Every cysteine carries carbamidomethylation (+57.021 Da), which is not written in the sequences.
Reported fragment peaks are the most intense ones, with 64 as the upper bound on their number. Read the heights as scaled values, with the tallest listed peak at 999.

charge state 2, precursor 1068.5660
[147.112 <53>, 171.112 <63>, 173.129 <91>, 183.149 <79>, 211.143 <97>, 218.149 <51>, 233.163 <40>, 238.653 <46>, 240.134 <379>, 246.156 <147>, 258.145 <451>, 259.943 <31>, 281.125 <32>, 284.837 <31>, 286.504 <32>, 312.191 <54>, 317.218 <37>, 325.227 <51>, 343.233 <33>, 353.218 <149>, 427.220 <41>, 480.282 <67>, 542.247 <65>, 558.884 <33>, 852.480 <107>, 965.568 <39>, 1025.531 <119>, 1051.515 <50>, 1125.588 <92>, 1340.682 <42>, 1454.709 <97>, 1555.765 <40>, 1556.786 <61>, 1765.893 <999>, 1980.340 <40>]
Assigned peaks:
  147.112 y1
  171.112 b2
  183.149 internal IP-28
  211.143 internal IP
  218.149 y2
  240.134 b3-18
  258.145 b3
  312.191 internal PLT
  317.218 y3
  353.218 b4-18
  427.220 internal PLTD
  480.282 y4
  542.247 internal PLTDD
  852.480 y8
  965.568 y9
  1125.588 y10
  1454.709 y13
  1555.765 y14
  1765.893 y16
Top hit: GLSIPLTDDVCIGTTIYVAK
Probability correct: 99%
Modified residues: only the fixed ones; Monoisotopic mass: 2135.1184 Da; Cleavages seen: 12 of 19; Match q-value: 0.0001; Protein's organism: Nitrososphaera viennensis

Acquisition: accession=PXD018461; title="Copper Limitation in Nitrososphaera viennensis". Sample organism: Nitrososphaera viennensis EN76. Enzyme used for proteolysis: trypsin. The measurements were made on Q Exactive Plus. Fragment m/z values are singly charged equivalents where a charge could be assigned, and as recorded otherwise.